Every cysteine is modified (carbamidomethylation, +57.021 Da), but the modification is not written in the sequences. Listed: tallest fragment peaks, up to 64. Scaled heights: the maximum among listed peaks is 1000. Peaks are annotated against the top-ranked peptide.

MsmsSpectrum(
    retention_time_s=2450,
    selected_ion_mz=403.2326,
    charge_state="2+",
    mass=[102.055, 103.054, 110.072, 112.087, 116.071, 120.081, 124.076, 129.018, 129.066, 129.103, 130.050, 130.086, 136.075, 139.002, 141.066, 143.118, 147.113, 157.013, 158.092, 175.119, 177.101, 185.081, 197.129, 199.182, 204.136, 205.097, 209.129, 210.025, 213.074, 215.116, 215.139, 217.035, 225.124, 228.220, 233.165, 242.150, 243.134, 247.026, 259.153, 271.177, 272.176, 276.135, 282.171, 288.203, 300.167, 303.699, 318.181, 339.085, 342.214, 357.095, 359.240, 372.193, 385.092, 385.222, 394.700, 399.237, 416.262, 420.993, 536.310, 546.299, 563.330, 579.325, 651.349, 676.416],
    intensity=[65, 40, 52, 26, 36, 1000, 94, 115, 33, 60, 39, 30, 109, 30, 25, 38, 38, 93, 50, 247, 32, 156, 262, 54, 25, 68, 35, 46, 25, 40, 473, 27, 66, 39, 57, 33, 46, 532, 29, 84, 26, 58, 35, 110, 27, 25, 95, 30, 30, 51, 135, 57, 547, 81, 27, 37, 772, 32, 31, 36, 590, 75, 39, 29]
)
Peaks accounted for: 102.055 a1 | 112.087 imm R-17 | 120.081 imm F | 129.066 int(GA) | 158.092 y1-17 | 175.119 y1 | 177.101 int(FG-28) | 205.097 int(FG) | 215.139 a2 | 225.124 b2-18 | 242.150 int(GAL) | 243.134 b2 | 271.177 y2-17 | 276.135 int(FGA) | 282.171 y5^2 | 288.203 y2 | 318.181 int(LFG) | 342.214 y3-17 | 359.240 y3 | 372.193 b3-18 | 399.237 y4-17 | 416.262 y4 | 546.299 y5-17 | 563.330 y5 | 676.416 y6
Call: ELFGALR (near certain)
Modified residues: none
Calculated monoisotopic mass: 804.4494 Da
Precursor error: +1.6 ppm
Cleavages seen: 6 of 6
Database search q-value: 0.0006
Order taken from the database: none

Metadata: Digestion was done with trypsin. The instrument was Q Exactive.